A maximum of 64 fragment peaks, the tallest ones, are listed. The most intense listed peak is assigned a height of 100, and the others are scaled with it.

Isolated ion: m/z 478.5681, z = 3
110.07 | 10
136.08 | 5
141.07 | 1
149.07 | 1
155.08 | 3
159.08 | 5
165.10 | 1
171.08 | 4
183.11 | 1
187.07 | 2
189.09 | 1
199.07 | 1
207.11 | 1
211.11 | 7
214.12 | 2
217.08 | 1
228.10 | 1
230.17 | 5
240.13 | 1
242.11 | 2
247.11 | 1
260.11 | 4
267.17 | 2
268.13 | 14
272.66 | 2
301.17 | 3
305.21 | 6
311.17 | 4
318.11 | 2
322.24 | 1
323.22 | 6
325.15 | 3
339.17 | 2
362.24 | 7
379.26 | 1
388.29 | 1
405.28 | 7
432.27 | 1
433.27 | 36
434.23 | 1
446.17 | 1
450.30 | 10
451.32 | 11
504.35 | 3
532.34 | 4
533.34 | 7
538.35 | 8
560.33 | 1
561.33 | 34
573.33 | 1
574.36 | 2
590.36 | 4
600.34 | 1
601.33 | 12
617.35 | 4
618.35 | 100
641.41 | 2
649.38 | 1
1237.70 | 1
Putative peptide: DAMQYASESK[+304.2071] (prob. 75%)
Measured neutral mass: 1432.682 Da
Fragment assignments: 136.08 Imm-Y, 159.08 a2, 187.07 b2, 305.21 intact tag, 318.11 b3, 446.17 b4, 451.32 y1, 538.35 y2, 649.38 y3-H2O

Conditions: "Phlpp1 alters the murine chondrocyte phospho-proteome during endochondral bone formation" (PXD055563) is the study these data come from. Species: Mus musculus. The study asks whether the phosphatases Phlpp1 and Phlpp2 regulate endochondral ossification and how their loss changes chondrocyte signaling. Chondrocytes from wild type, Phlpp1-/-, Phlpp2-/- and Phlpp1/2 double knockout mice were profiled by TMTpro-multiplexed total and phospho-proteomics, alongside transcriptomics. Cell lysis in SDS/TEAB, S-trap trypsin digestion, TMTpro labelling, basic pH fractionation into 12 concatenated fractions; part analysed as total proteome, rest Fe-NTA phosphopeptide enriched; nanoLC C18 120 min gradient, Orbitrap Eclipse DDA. Conditions of this sample: material: chondrocytes; extract: total protein (unenriched); fraction: 10. Proteolytic enzyme: trypsin.